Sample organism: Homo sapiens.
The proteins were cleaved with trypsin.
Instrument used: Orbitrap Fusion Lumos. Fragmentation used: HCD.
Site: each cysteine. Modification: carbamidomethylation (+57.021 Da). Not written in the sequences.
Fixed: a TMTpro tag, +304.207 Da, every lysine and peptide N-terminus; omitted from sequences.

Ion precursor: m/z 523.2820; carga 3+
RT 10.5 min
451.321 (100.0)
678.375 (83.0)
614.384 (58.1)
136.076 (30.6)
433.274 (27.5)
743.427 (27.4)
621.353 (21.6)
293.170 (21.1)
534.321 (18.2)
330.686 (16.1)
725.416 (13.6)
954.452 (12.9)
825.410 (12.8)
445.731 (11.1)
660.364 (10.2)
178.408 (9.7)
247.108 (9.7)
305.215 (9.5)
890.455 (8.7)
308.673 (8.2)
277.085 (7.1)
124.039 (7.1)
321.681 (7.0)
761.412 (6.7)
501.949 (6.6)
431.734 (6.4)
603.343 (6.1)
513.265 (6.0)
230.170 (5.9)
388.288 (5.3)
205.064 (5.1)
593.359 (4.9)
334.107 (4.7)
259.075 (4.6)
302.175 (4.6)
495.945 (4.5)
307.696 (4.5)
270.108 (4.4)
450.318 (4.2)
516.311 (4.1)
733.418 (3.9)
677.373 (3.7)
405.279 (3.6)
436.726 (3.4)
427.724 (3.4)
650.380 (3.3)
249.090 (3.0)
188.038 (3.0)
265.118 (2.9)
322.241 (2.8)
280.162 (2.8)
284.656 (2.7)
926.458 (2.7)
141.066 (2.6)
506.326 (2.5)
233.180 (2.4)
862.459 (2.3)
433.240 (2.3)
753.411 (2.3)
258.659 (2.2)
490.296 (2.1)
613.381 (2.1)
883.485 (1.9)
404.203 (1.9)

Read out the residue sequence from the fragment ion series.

Precursor (3+) at m/z 523.2820: neutral mass 1566.824 Da.

The y ions, taken from the C-terminus, build up from water plus a proton (19.018):
y1 451.321: +432.303 = K(+304.21)
y2 614.384: +163.063 = Y
y3 743.427: +129.043 = E
y4 890.455: +147.028 = M(+15.99)
From the last y ion up to MH+: 677.38 = a gap, left open

Take a proton (1.007) as the start and read the b series from the N-terminus:
b1 433.274: +432.267 = Q with the terminal +304.21
b2 534.321: +101.047 = T
b3 621.353: +87.032 = S
b4 678.375: +57.022 = G
b5 825.410: +147.035 = M(+15.99)
b6 954.452: +129.042 = E
Subtract the last b ion from the whole peptide (MH+, less water): 595.37 = a gap, perhaps K(+304.21) + Y

Matched to QTSGM[Oxidation]EYK, 1566.821 Da calc.

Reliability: very strong
Marked peaks: y1 at 451.321, y2 at 614.384, y2++ at 307.696, y3 at 743.427, y4 at 890.455, y4++ at 445.731, b1 at 433.274, b2 at 534.321, b3 at 621.353, b4 at 678.375, b5 at 825.410, b6 at 954.452, y3-H2O at 725.416, y4-H2O++ at 436.726, y5-CH4SO at 883.485, b2-H2O at 516.311, b3-H2O at 603.343, b4-H2O at 660.364, b5-CH4SO at 761.412, a1 at 405.279, a2 at 506.326, a3 at 593.359, a4 at 650.380, a6 at 926.458, parent-CH4SO+++ at 501.949, int(GM[Oxidation]) at 205.064, int(M[Oxidation]E-CO) at 249.090, int(M[Oxidation]E-H2O) at 259.075, int(M[Oxidation]E) at 277.085, int(GM[Oxidation]E) at 334.107, immonium Y at 136.076, whole tag at 305.215